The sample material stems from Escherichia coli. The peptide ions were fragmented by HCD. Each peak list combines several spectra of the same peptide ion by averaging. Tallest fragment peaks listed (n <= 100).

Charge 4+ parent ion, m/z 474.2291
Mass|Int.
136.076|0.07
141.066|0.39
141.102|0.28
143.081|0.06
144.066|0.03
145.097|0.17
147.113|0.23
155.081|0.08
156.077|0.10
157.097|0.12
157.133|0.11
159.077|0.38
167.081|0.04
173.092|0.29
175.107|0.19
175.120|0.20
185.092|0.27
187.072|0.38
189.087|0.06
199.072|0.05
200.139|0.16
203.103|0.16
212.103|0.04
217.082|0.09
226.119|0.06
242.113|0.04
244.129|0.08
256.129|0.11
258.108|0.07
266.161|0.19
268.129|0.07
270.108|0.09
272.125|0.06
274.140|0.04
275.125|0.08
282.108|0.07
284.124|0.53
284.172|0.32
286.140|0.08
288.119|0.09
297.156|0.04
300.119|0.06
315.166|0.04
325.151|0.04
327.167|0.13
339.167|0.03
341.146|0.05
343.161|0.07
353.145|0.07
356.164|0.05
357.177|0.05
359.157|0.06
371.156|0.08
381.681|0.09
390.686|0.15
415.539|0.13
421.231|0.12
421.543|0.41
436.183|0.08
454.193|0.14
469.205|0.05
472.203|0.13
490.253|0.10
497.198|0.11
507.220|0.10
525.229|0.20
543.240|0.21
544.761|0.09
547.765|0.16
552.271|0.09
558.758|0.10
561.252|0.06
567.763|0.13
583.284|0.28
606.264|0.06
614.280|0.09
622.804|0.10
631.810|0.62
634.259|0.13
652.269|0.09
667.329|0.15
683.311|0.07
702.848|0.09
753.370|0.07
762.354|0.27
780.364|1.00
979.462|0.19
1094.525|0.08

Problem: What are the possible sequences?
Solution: ADTTTAAPADAKPMMHHK - high

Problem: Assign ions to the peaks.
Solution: 143.08 (internal-AA), 145.10 (internal-TA-CO), 147.11 (y_1), 155.08 (internal-TA-H2O), 159.08 (a_2), 173.09 (internal-TA), 175.11 (internal-TT-CO), 185.09 (internal-TT-H2O), 187.07 (b_2), 189.09 (internal-DT-CO), 199.07 (internal-DT-H2O), 200.14 (internal-AK), 203.10 (internal-TT), 217.08 (internal-DT), 226.12 (internal-TAA-H2O), 244.13 (internal-TAA), 256.13 (internal-TTA-H2O), 258.11 (internal-ADA), 266.16 (y_2-H2O), 268.13 (y_4-NH3^2), 270.11 (b_3-H2O), 274.14 (internal-TTA), 275.13 (internal-HH), 284.12 (internal-PAD), 284.17 (y_2), 288.12 (b_3), 315.17 (internal-DAK), 327.17 (y_8^3), 371.16 (b_4-H2O), 390.69 (y_6^2), 421.23 (y_3), 421.54 (y_11^3), 472.20 (b_5-H2O), 490.25 (y_8^2), 497.20 (internal-PMMH), 543.24 (b_6-H2O), 547.77 (y_9^2), 552.27 (y_4), 561.25 (b_6), 583.28 (y_10^2), 614.28 (b_7-H2O), 622.80 (y_11-H2O^2), 631.81 (y_11^2), 634.26 (internal-PMMHH), 667.33 (y_12^2), 683.31 (y_5), 702.85 (y_13^2), 753.37 (y_14^2), 780.36 (y_6), 1094.53 (y_9)

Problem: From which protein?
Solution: Periplasmic chaperone Spy (spy, P77754), residues 24 to 41.

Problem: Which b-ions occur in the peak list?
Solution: b2, b3 and b6.

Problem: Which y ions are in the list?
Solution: y1, y2, y3, y4, y5, y6, y8, y9, y10, y11, y12, y13 and y14.